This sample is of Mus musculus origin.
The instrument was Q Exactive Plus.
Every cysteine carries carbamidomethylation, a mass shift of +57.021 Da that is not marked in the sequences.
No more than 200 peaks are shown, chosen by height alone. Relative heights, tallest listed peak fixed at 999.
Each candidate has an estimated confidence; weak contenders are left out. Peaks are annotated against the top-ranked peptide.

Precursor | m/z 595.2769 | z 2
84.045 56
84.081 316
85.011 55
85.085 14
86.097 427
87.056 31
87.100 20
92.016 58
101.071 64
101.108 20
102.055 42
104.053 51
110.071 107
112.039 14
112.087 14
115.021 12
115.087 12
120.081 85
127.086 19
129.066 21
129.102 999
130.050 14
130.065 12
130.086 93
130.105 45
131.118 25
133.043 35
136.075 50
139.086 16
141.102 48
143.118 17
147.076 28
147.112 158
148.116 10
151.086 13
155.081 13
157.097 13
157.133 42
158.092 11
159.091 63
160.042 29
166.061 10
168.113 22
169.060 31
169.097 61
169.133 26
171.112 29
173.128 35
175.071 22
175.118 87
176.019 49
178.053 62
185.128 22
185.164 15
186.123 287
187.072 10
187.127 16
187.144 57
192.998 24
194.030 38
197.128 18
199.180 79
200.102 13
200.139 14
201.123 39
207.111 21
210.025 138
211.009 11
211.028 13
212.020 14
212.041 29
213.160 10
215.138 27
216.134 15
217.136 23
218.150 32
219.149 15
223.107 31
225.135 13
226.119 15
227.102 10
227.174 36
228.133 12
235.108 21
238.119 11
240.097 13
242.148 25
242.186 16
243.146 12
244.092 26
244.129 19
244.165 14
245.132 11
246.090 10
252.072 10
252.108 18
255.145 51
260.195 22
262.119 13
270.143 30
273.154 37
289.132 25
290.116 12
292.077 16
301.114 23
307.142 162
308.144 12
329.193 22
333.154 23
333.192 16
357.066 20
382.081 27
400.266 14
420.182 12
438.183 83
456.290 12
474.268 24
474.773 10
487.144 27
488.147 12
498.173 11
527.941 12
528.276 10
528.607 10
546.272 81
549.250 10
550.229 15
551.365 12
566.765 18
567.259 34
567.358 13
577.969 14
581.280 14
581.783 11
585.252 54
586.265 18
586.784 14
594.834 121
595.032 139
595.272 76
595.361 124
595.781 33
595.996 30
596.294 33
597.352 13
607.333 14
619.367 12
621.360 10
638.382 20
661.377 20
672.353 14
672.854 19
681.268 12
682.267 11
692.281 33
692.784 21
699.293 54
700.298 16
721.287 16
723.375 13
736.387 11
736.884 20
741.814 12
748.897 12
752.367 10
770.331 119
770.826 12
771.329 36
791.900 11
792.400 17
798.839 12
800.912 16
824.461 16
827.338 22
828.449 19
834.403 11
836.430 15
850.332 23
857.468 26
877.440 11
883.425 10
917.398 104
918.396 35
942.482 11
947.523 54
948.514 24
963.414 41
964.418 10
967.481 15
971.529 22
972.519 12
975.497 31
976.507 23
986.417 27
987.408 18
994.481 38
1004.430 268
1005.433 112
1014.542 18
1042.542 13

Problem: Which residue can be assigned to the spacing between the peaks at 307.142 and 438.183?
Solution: The observed gap, 131.041, agrees with the residue mass of methionine (M), 131.040.

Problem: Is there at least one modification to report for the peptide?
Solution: None to report.

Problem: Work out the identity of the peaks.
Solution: 147.112 y1 +K, 307.142 y2 +C, 438.183 y3 +M, 585.252 y4 +F, 699.293 y5 +N, 770.331 y6 +A, 917.398 y7 +F, 1004.430 y8 +S, 566.765 y9^2 +K, 186.123 b2 +GK, 273.154 b3 +S, 752.367 b7, 129.102 y1-18, 130.086 y1-17, 289.132 y2-18, 290.116 y2-17, 986.417 y8-18, 987.408 y8-17, 168.113 b2-18, 169.097 b2-17, 255.145 b3-18, 595.272 parent^2, 333.154 int(FAN), 420.182 int(SFAN), 84.081 K-17 immonium, 87.056 N immonium, 101.108 K immonium, 104.053 M immonium, 120.081 F immonium, 133.043 C(cam) immonium, 85.085 K-17 immonium 13C, 148.116 y1 13C, 187.127 b2 13C, 308.144 y2 13C, 586.265 y4 13C, 595.781 parent^2 13C, 700.298 y5 13C, 771.329 y6 13C, 918.396 y7 13C, 1005.433 y8 13C

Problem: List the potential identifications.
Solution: GKSFANFMCK
Probability: 99%

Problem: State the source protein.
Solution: Corepressor interacting with RBPJ 1 (Cir1, Q9DA19), residues 2 to 11.

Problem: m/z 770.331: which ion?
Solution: The signal at m/z 770.331 is annotated y6: the last 6 residues (ANFMCK), charge 1+.

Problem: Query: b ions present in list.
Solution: b2, b3 and b7.